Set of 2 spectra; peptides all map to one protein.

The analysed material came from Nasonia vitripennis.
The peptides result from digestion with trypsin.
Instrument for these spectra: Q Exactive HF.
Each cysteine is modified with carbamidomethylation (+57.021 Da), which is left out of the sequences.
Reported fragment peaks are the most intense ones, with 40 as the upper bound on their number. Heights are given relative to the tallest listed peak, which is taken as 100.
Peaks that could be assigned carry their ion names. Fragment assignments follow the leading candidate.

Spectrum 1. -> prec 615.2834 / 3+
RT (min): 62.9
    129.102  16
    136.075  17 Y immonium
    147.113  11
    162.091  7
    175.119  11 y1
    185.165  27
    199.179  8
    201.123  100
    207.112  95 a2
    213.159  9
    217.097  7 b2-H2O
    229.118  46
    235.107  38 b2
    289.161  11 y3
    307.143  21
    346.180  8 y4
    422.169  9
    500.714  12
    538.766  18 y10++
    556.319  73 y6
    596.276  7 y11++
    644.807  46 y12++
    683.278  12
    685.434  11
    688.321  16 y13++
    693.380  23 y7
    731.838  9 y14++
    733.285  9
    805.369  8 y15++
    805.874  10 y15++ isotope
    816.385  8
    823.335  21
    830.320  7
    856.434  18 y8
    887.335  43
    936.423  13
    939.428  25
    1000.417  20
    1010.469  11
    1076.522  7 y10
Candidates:
* SFFSSPDGYYHPLGGGR - high, 99%
Looks chimeric with: DILGM(+15.99)NFDCK, charge 2, m/z 614.77; its peaks: 147.113 = y1; 229.118 = b2; 307.143 = y2; 422.169 = y3; 683.278 = y5; 830.320 = y6; 887.335 = y7; 1000.417 = y8

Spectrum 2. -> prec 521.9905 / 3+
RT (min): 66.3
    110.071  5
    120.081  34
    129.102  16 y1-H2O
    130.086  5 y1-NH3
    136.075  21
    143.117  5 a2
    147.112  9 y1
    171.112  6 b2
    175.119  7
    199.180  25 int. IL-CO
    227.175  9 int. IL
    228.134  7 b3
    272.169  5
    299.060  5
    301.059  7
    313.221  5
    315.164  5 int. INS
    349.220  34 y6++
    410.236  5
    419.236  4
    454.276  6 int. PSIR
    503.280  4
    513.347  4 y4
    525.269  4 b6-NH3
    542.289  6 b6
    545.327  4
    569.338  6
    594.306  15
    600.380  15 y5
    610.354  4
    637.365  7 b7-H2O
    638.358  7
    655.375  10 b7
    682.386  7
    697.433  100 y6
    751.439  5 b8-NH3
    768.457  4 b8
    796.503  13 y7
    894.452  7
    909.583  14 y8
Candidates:
* LGGINSILVPSIRPK - high, 99%

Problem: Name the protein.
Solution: Protein argonaute-1 (A0A7M7Q9H8).

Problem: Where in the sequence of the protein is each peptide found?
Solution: SFFSSPDGYYHPLGGGR (210-226), LGGINSILVPSIRPK (608-622).

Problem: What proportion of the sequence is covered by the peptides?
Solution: The protein has 897 residues and they cover 32 of them (4%).